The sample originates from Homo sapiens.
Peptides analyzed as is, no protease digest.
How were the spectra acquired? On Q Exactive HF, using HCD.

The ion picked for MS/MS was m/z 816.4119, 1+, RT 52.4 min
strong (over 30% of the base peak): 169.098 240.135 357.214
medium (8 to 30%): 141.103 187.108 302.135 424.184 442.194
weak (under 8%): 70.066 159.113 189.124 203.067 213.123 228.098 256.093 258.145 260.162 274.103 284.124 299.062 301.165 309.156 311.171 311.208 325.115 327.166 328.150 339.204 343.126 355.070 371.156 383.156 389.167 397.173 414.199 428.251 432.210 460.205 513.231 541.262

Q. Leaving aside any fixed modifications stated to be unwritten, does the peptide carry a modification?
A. None.

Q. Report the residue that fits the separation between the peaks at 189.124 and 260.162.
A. A residue mass of 71.037, that of alanine (A), matches the observed gap of 71.038.

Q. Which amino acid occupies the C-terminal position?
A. Valine, symbol V.

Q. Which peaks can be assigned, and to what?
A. 189.124 -> y2 | 260.162 -> y3 | 357.214 -> y4 | 428.251 -> y5 | 187.108 -> b2 | 302.135 -> b3 | 389.167 -> b4 | 460.205 -> b5 | 339.204 -> y4-H2O | 371.156 -> b4-H2O | 442.194 -> b5-H2O | 159.113 -> a2 | 432.210 -> a5 | 141.103 -> int(AP-CO) | 169.098 -> int(AP) | 203.067 -> int(DS) | 240.135 -> int(APA) | 256.093 -> int(DSA-H2O) | 274.103 -> int(DSA) | 311.171 -> int(APAA) | 327.166 -> int(SAPA) | 70.066 -> imm. P

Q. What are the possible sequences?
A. SVDSAPAAV
Chance of being right: 99%
Not ruled out: -